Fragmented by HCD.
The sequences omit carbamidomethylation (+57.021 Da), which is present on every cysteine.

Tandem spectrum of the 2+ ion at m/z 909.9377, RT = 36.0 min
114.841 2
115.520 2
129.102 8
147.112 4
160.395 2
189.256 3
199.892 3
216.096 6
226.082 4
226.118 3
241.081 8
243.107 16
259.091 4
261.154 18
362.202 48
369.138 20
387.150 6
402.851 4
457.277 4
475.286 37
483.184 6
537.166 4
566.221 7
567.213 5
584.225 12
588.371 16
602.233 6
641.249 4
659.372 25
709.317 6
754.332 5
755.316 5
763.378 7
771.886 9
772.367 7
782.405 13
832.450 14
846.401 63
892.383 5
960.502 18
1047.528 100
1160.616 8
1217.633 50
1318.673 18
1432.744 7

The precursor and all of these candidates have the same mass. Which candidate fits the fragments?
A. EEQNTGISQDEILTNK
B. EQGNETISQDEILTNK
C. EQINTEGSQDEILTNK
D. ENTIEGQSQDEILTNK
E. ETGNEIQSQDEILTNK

A, peptide EEQNTGISQDEILTNK. The b and y ion matches total 15 for A, 9 for B, 8 for C, 8 for D and 8 for E.

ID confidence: 99%
Peaks accounted for:
129.102	y1-H2O
147.112	y1
216.096	internal-NT
241.081	b2-H2O
243.107	internal-QN
259.091	b2
261.154	y2
362.202	y3
369.138	b3-H2O
387.150	b3
457.277	y4-H2O
475.286	y4
483.184	b4-H2O
584.225	b5-H2O
588.371	y5
602.233	b5
641.249	b6-H2O
754.332	b7-H2O
755.316	b7-NH3
771.886	y14-H2O²⁺
832.450	y7
960.502	y8
1047.528	y9
1160.616	y10
1217.633	y11
1318.673	y12
1432.744	y13